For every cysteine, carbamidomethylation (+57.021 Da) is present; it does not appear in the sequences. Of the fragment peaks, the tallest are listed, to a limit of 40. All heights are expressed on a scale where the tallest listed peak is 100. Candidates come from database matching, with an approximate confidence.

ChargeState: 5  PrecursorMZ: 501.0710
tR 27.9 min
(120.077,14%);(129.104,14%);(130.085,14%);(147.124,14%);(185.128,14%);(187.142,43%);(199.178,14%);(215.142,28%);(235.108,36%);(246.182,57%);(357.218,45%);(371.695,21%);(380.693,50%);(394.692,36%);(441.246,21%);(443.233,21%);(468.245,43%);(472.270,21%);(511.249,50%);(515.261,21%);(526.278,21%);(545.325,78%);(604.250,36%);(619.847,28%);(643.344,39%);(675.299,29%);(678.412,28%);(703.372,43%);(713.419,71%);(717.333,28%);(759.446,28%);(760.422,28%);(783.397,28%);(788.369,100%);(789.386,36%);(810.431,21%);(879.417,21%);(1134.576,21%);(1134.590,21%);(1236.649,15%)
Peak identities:
y8+: 879.417
y10++ +AA: 511.249
y11+ +L: 1134.590
y14++ +ASL: 703.372
y16++ +TI: 810.431
b4+: 441.246
b7+ +IND: 783.397
y1-NH3+: 130.085
b12-H2O+: 1236.649
Matches:
1) KPNTINDVTIASLLAAGCHLGHAK	fairly confident
Chemical formula: C108H181N33O33S | Calculated monoisotopic mass: 2500.3220 Da | Matched intensity: 18% | Order not fixed by the main ion series: K1-T4, I5-D7, T9-I10, A11-L13, G17-K24

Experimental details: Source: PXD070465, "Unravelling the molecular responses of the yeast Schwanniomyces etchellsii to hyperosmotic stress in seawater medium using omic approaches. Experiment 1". Cells lysed, protein cleaned on 1D SDS-PAGE gel, trypsin digestion; nanoLC C18, 45 min gradient, TripleTOF 6600plus in SWATH mode, spectral library from gel slices. Sample conditions: organism: Schwanniomyces etchellsii; strain: CECT 11406; material: yeast cells. Protease: trypsin. Measurements were performed with TripleTOF 6600+ as the instrument.